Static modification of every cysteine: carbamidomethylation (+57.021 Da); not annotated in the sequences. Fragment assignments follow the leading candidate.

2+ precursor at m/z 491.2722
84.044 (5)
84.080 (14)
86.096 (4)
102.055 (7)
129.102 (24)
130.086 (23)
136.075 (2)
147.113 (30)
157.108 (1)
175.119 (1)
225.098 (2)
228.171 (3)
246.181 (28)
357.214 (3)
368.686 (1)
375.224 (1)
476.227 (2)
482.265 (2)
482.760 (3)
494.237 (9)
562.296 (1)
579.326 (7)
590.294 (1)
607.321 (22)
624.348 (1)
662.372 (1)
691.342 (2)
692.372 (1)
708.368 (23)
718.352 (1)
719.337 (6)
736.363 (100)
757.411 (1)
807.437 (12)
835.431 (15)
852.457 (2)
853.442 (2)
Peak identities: 84.044: Imm-E-18; 84.080: Imm-K-17; 86.096: Imm-L/I; 102.055: Imm-E; 129.102: y1-18; 130.086: y1-17; 136.075: Imm-Y; 147.113: y1; 228.171: y2-18; 246.181: y2; 357.214: y3-18; 368.686: b6^2+; 375.224: y3; 476.227: b4-18; 482.265: parent-18^2+; 482.760: parent-17^2+; 494.237: b4; 579.326: a5; 590.294: b5-17; 607.321: b5; 662.372: y6; 708.368: a6; 718.352: b6-18; 719.337: b6-17; 736.363: b6; 807.437: a7; 835.431: b7
Peptide call: RYSSLEVK
Confidence: almost certain
Alternative assignments: none found
PTMs: none | Chemical formula: C43H72N12O14 | Matched intensity: 96% | Cleavages seen: 5 of 7 | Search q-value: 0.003 | Protein: ABC transporter I member 11 (KIW84_035469, A0A9D4Y1D5) | Location: 62-69 | Organism: Pisum sativum | Precursor neutral mass: 980.530 Da

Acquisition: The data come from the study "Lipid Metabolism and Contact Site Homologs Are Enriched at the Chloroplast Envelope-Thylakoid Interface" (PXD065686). The material is from Lathyrus oleraceus. Sample details: material: chloroplast membrane fraction; extract: sucrose gradient membrane fraction, in-gel tryptic digest. The peptides result from digestion with trypsin. Data acquired on Orbitrap Eclipse.